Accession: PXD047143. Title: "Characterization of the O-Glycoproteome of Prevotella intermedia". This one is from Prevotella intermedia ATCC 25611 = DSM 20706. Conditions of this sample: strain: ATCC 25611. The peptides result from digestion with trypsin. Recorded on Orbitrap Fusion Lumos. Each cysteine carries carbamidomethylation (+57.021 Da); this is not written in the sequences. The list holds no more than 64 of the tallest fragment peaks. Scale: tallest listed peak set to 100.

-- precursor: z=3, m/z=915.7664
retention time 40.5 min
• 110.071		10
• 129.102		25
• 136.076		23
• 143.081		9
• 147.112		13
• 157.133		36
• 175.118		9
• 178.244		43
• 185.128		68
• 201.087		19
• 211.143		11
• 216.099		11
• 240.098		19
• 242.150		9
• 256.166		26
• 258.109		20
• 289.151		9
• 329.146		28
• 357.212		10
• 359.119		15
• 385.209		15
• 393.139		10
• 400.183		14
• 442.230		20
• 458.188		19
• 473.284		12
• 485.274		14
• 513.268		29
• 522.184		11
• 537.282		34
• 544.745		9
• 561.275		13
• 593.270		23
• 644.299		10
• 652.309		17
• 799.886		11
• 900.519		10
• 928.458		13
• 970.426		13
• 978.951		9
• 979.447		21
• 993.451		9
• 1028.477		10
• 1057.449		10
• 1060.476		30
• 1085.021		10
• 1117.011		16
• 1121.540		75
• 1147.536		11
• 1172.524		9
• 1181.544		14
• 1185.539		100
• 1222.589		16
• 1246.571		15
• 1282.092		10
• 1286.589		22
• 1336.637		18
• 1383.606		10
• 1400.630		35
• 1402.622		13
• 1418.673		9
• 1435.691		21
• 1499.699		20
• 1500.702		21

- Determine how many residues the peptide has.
  Residue count: 23.

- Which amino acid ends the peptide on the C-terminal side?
  Lysine, K.

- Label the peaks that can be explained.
  129.102,y1-H2O
136.076,imm(Y)
143.081,int(AA)
147.112,y1
157.133,a2
185.128,b2
201.087,int(AE)
216.099,int(NT)
240.098,int(EQ-H2O)
242.150,int(QL)
256.166,b3
258.109,int(EQ)
329.146,int(AEQ)
357.212,a4
359.119,int(NDE)
385.209,b4
393.139,int(YND)
400.183,int(AAEQ)
442.230,int(AEQL)
458.188,int(NDEV)
473.284,y4-CH4SO
485.274,a5
513.268,b5
522.184,int(YNDE)
537.282,y4
544.745,y8²⁺
561.275,y9-CH4SO²⁺
593.270,y9²⁺
652.309,y5
799.886,y13²⁺
928.458,y7
970.426,y16-NH3²⁺
978.951,y16²⁺
1028.477,y17-CH4SO²⁺
1060.476,y17²⁺
1085.021,y18-CH4SO²⁺
1117.011,y18²⁺
1121.540,y9-CH4SO
1147.536,b10
1172.524,y19-NH3²⁺
1185.539,y9
1222.589,y10-CH4SO
1286.589,y10
1336.637,y11-CH4SO
1383.606,y11-NH3
1400.630,y11
1499.699,y12
1500.702,y12 13C

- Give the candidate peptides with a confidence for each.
  * IAAEQLYNDEVVNTPCYIDSM[Oxidation]RK, secure

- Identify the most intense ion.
  The peak at m/z 1185.539 comes from y9, that is, the last 9 residues (PCYIDSMRK), charge 1+.